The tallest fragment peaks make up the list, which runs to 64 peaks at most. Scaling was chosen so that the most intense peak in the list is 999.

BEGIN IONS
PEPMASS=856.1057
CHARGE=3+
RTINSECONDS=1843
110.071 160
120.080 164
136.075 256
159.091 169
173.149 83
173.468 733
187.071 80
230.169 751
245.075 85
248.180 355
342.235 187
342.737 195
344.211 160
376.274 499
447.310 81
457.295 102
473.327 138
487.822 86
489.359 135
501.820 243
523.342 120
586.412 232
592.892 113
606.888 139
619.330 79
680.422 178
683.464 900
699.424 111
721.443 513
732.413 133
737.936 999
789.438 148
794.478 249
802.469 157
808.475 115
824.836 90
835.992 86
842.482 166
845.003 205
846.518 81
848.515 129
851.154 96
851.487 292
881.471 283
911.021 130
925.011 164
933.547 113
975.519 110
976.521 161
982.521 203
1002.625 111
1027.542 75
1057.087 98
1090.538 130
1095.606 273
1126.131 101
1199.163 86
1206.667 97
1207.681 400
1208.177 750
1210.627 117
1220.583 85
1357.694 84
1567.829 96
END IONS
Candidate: (tmt)-M(ox)IELGWDEGEEVSYPPIK(tmt), probability 0.99
PTMs: a TMT 6/10/11-plex tag on the N-terminus, oxidation on M1 and a TMT 6/10/11-plex tag on K18; Intensity explained: 29%; Species: Chaetomium thermophilum; Order taken from the database: M1-E3, E8-V12
Interpreted peaks:
136.075 → imm Y
159.091 → imm W
230.169 → tag ion
342.235 → y_4^2
376.274 → y_1
489.359 → y_2
586.412 → y_3
619.330 → b_3
683.464 → y_4
732.413 → b_4
789.438 → b_5
846.518 → y_5
933.547 → y_6
975.519 → b_6
1090.538 → b_7

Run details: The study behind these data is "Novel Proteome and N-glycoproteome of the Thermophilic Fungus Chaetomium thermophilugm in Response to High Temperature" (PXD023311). The sample material stems from Thermochaetoides thermophila. The sample: strain: CGMCC 3.17990; material: mycelium; medium: CCM medium; time: 3 days growth; temperature: 30, 50 and 55 °C mixed in one TMT set; fraction: 10. Protein digestion was performed with trypsin. Fragmentation: HCD; instrument: Q Exactive Plus.